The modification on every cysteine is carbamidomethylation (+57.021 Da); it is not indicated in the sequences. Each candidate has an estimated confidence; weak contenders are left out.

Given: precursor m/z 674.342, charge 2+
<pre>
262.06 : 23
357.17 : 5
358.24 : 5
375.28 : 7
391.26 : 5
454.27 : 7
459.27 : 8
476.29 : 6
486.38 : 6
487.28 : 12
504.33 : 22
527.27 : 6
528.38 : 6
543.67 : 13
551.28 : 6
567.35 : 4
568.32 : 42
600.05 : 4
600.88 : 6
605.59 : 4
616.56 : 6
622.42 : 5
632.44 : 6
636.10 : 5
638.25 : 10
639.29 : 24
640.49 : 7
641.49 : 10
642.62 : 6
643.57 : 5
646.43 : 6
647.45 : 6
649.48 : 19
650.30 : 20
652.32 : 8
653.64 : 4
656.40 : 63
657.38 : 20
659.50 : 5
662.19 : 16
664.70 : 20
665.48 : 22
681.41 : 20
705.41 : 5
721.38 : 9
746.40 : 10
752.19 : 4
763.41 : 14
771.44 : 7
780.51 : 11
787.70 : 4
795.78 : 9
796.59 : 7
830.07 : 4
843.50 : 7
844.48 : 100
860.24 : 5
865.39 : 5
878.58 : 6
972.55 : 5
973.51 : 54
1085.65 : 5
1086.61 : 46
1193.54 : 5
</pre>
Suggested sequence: FNLEYINNNAK[Label:13C(6)15N(2)]
Assignment confidence: very strong, 99%
Modified residues: a heavy SILAC label on K11
Formula: C54[13C]6H90N14[15N]2O19
Cleavages seen: 8 of 10
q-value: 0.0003
Observed mass: 1346.669 Da
Residues whose order the peaks leave open: N8-A10
Fragment ions:
b2 262.06
b3-H2O 357.17
b3-NH3 358.24
b3 375.28
y4 454.27
a4 476.29
b4-H2O 486.38
b4-NH3 487.28
b4 504.33
y9²⁺ 543.67
y5-NH3 551.28
y5 568.32
y10²⁺ 600.88
b5-NH3 650.30
parent-H2O²⁺ 665.48
y6 681.41
b6-NH3 763.41
b6 780.51
y7 844.48
y8 973.51
y9 1086.61
b10 1193.54

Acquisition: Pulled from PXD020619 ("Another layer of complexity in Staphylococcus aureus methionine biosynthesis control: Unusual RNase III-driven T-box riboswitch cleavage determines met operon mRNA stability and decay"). In terms of species, the sample is from Staphylococcus aureus subsp. aureus str. Newman. Digestion of the proteins employed trypsin. Fragment ions were generated by CID. Low-resolution MS/MS; allow 0.5 m/z on fragment masses.